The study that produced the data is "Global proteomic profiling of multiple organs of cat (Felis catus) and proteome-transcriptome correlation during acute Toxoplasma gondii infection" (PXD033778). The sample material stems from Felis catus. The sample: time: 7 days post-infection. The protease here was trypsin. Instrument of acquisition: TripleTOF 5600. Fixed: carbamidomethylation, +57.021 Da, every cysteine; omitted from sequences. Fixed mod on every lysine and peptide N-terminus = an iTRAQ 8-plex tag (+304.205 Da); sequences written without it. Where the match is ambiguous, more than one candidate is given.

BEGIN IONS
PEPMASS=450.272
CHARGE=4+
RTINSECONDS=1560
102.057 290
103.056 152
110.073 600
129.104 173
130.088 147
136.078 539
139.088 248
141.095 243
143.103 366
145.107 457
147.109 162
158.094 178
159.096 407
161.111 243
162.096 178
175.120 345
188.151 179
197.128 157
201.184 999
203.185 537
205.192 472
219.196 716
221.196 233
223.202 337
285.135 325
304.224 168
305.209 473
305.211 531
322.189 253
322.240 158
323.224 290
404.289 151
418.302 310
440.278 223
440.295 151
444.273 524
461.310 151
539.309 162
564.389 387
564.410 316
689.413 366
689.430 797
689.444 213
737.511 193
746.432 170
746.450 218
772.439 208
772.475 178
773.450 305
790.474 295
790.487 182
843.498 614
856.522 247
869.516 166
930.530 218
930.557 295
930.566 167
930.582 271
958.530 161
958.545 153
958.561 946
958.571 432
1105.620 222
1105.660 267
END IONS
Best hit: RLDTPAFELK (near certain, 99%)
Mods: only the fixed ones | Elemental formula: C68[13C]14H136N20[15N]2O22 | Share of listed intensity explained: 23% | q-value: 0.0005 | From protein: histidine--tRNA ligase (HARS2, A0ABI8ABX6) | Organism: Felis catus | Precursor neutral mass: 1797.059 Da | Stretches of unproven order: L2-D3, L9-K10
Assignments: whole tag (305.211) | b5++ (444.273) | b1 (461.310) | y2 (564.410) | b3 (689.430) | b4-H2O (772.475) | b4-NH3 (773.450) | b4 (790.474) | b5-H2O (869.516) | a6 (930.566) | b6 (958.561) | b7 (1105.620)